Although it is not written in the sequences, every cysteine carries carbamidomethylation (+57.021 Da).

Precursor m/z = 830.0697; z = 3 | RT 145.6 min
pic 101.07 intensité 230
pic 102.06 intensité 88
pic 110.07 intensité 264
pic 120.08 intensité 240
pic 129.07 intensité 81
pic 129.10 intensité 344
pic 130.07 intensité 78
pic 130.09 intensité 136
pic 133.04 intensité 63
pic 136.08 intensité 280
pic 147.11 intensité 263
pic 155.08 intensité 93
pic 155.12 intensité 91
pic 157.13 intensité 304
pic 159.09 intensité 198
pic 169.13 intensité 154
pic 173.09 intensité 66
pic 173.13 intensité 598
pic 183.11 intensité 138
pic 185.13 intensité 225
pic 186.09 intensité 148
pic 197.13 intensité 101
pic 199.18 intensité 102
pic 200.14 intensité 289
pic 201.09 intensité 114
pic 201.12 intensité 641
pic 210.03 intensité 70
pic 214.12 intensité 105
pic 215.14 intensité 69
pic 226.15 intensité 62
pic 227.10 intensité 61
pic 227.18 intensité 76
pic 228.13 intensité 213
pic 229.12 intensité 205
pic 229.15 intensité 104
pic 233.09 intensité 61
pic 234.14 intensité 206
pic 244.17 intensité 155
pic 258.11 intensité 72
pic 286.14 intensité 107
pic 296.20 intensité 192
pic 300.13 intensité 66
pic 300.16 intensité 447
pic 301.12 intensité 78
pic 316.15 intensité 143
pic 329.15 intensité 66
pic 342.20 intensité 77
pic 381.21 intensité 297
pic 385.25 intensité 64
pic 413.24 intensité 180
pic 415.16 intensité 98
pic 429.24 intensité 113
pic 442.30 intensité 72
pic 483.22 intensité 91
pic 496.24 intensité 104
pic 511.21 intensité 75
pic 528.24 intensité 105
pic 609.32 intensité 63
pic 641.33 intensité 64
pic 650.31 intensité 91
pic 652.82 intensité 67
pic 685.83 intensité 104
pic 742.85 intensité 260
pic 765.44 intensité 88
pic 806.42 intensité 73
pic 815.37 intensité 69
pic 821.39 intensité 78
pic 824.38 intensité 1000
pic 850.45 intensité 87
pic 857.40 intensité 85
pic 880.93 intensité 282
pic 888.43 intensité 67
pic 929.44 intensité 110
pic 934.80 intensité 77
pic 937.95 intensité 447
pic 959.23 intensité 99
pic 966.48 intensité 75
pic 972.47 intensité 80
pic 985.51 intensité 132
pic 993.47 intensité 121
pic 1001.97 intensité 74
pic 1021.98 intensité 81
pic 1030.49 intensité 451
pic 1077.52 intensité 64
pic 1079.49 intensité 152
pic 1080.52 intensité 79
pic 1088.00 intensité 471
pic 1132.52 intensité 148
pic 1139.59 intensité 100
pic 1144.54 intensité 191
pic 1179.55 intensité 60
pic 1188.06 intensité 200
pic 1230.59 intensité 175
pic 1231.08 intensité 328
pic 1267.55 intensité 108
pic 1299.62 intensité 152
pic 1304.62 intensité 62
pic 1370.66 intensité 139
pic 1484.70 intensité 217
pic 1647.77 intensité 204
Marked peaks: 147.11 y1+ | 234.14 y2+ | 381.21 y3+ | 496.24 y4+ | 609.32 y5+ | 1139.59 y9+ | 1299.62 y10+ | 650.31 y10++ | 1370.66 y11+ | 685.83 y11++ | 1484.70 y12+ | 742.85 y12++ | 1647.77 y13+ | 824.38 y13++ | 880.93 y14++ | 937.95 y15++ | 1001.97 y16++ | 1030.49 y17++ | 1088.00 y18++ | 1144.54 y19++ | 1188.06 y20++ | 201.12 b2+ | 429.24 b4+ | 129.10 y1-H2O+ | 130.09 y1-NH3+ | 815.37 y13-H2O++ | 929.44 y15-NH3++ | 993.47 y16-NH3++ | 1021.98 y17-NH3++ | 1079.49 y18-NH3++ | 1179.55 y20-NH3++ | 183.11 b2-H2O+ | 296.20 b3-H2O+ | 173.13 a2+ | 186.09 internal-GQ | 197.13 internal-TL-H2O | 200.14 internal-NI-CO | 215.14 internal-TL | 228.13 internal-NI | 229.12 internal-LD | 286.14 internal-LDG | 300.13 internal-GQN | 301.12 internal-DGQ | 316.15 internal-SLD | 415.16 internal-DGQN | 101.07 Imm-Q | 120.08 Imm-F | 133.04 Imm-C(cam) | 136.08 Imm-Y
Interpretation: LSLDGQNIYNACCTLRIDFSK (confidence 0.99)
Chemical formula: C106H170N30O35S2 | Precursor error: -0.5 ppm | Intensity explained: 64% | Bond coverage: 17 of 20 | Protein's organism: Homo sapiens | Observed mass: 2487.187 Da

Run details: Sample origin: Homo sapiens. The sample: material: brain; extract: sarkosyl-insoluble fraction; method: label-free LC-MS/MS, Q Exactive Plus. The peptides result from digestion with trypsin. The fragmentation method was HCD.